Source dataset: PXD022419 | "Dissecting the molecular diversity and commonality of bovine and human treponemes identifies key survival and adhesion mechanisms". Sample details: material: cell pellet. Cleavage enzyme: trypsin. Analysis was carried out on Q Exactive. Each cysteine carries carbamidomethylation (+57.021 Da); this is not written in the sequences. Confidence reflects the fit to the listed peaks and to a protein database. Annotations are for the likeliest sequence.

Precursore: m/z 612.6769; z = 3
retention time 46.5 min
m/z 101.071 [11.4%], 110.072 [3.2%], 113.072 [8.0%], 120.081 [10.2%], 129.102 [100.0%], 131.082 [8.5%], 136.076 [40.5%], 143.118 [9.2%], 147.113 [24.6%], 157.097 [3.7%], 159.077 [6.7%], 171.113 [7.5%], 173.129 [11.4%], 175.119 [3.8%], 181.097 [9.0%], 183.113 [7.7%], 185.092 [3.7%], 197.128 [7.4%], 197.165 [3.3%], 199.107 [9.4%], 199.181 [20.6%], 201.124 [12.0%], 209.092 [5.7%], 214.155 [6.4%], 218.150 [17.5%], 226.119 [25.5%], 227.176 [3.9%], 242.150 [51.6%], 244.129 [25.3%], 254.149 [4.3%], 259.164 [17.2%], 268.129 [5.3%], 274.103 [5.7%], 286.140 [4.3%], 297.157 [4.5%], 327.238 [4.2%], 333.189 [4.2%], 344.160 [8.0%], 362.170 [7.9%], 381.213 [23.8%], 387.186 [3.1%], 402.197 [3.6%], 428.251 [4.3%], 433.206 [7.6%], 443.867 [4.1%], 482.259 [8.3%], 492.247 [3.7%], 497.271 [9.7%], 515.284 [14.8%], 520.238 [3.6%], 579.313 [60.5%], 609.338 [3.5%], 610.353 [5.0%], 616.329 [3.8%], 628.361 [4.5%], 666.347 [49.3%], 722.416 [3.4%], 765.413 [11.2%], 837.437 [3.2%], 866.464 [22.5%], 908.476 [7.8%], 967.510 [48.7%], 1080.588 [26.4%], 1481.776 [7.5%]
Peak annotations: 147.11 y1; 218.15 y2; 381.21 y3; 482.26 y4; 579.31 y5; 666.35 y6; 765.41 y7; 866.46 y8; 967.51 y9; 1080.59 y10; 1481.78 y14; 242.15 b3; 129.10 y1-H2O; 201.12 y2-NH3; 101.07 a2; 214.16 a3; 131.08 int(SA-CO); 143.12 int(GI-CO); 157.10 int(SP-CO); 159.08 int(SA); 171.11 int(GI); 181.10 int(PT-H2O); 185.09 int(SP); 199.11 int(PT); 199.18 int(II-CO); 227.18 int(II); 244.13 int(DK); 268.13 int(SPT-H2O); 274.10 int(SAD); 286.14 int(SPT); 344.16 int(PTY-H2O); 362.17 int(PTY); 387.19 int(ISAD); 402.20 int(SADK); 428.25 int(ADKL); 433.21 int(PTYA); 136.08 immonium Y
ID: AGIISADKLTTVSPTYAK (0.99)
Modifications: none; Molecular formula: C82H138N20O27; Calculated monoisotopic mass: 1835.0040 Da; Precursor mass error: +2.6 ppm; Residues the ladder does not order: A1-I3, S5-K8